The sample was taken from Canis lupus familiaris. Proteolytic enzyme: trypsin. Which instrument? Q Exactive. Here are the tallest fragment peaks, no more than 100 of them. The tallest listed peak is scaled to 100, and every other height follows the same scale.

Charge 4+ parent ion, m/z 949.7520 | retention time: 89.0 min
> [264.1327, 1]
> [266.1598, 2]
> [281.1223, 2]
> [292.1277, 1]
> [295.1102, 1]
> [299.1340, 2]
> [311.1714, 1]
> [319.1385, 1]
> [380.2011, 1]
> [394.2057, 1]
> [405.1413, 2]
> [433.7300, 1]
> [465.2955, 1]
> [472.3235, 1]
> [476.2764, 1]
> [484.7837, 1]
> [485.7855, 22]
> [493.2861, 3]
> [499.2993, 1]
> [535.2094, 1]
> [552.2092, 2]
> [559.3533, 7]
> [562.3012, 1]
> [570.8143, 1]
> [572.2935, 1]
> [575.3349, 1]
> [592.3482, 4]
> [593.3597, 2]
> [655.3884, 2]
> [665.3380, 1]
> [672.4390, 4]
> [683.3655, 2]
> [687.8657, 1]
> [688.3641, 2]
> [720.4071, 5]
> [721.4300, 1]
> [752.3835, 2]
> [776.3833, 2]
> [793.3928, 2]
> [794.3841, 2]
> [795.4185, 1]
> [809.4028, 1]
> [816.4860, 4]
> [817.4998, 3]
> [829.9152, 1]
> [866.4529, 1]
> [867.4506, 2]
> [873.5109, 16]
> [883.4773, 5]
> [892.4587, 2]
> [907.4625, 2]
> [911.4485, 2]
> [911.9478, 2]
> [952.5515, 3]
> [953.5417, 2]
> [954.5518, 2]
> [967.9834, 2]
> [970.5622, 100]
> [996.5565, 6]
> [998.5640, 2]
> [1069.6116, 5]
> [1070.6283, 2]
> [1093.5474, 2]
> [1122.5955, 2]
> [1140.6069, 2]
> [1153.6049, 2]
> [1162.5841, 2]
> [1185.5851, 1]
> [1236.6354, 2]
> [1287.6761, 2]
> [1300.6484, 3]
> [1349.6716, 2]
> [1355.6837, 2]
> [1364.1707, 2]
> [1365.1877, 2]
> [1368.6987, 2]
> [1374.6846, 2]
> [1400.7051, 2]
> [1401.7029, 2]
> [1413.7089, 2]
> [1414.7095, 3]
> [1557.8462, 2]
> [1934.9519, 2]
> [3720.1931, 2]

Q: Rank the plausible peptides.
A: HKNIVQYLGSFSENGFIKIFM[Oxidation]EQVPGGSLSALLR, very strong

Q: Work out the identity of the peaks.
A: 472.3235: y4, 559.3533: y5, 672.4390: y6, 816.4860: y8, 873.5109: y9, 970.5622: y10, 485.7855: y10 2+, 1069.6116: y11, 867.4506: y16 2+, 1400.7051: y26 2+, 266.1598: b2, 380.2011: b3, 493.2861: b4, 592.3482: b5, 720.4071: b6, 883.4773: b7, 996.5565: b8, 1140.6069: b10, 570.8143: b10 2+, 1287.6761: b11, 1374.6846: b12, 687.8657: b12 2+, 752.3835: b13 2+, 809.4028: b14 2+, 911.4485: b16 2+, 1934.9519: b17, 967.9834: b17 2+, 688.3641: b18 3+, 1364.1707: b23 2+, 1413.7089: b24 2+, 952.5515: y10-H2O, 953.5417: y10-NH3, 575.3349: b5-NH3, 866.4529: b7-NH3, 433.7300: b7-NH3 2+, 1122.5955: b10-H2O, 562.3012: b10-NH3 2+, 1153.6049: b20-NH3 2+, 1355.6837: b23-NH3 2+, 264.1327: QY-CO internal, 292.1277: QY internal, 295.1102: FM[Oxidation] internal, 299.1340: PGGS internal, 311.1714: VPGG internal, 319.1385: NGF internal, 405.1413: M[Oxidation]EQ internal, 552.2092: FM[Oxidation]EQ internal, 911.9478: b16 2+ isotope, 954.5518: y10-NH3 isotope